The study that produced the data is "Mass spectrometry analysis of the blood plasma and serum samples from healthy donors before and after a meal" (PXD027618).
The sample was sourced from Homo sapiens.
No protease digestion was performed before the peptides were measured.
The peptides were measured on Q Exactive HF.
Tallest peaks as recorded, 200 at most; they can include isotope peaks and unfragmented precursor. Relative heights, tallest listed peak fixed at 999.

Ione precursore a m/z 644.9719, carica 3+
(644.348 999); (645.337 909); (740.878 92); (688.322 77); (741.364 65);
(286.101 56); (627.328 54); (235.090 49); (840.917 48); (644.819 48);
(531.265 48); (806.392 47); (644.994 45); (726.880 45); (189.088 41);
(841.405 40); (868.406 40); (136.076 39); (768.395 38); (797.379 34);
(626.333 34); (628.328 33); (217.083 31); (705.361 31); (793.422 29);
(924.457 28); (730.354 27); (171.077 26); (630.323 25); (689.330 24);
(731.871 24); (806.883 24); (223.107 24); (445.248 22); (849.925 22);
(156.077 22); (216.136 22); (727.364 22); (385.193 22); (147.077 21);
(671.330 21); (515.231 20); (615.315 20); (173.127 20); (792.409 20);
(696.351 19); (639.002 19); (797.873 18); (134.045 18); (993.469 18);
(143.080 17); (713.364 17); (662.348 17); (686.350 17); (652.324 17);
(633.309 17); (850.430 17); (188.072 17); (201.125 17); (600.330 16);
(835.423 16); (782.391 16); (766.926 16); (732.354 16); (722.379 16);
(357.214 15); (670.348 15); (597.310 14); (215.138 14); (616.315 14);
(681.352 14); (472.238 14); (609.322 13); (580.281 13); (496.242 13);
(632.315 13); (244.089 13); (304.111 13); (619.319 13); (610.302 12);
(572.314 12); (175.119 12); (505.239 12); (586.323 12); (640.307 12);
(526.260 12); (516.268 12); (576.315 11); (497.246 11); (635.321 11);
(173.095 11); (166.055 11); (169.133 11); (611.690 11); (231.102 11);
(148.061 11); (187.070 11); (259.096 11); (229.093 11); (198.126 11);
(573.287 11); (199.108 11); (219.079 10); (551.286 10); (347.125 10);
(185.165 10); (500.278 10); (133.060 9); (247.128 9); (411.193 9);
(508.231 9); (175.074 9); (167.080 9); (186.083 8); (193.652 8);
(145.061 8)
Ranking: {"KLDDTDPVPRGAGSAMSTD": "99%"}
Theoretical neutral mass: 1931.8895 Da | Share of listed intensity explained: 15% | Bond coverage: 9 of 18 | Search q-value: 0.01 | Protein match: Synaptosomal-associated protein 29 (SNAP29, O95721) | Location: 169-187 | Protein's organism: Homo sapiens | Observed mass: 1931.894 Da | Stretches of unproven order: K1-D3, P7-S14
Annotation:
m/z 134.045: y1
m/z 235.090: y2
m/z 357.214: b3
m/z 472.238: b4
m/z 573.287: b5
m/z 688.322: b6
m/z 705.361: b14(2+)
m/z 740.878: b15(2+)
m/z 806.392: b16(2+)
m/z 849.925: b17(2+)
m/z 217.083: y2-18
m/z 304.111: y3-18
m/z 696.351: b14-18(2+)
m/z 731.871: b15-18(2+)
m/z 732.354: b15-17(2+)
m/z 797.379: b16-18(2+)
m/z 840.917: b17-18(2+)
m/z 841.405: b17-17(2+)
m/z 689.330: b6 iso1
m/z 850.430: b17(2+) iso1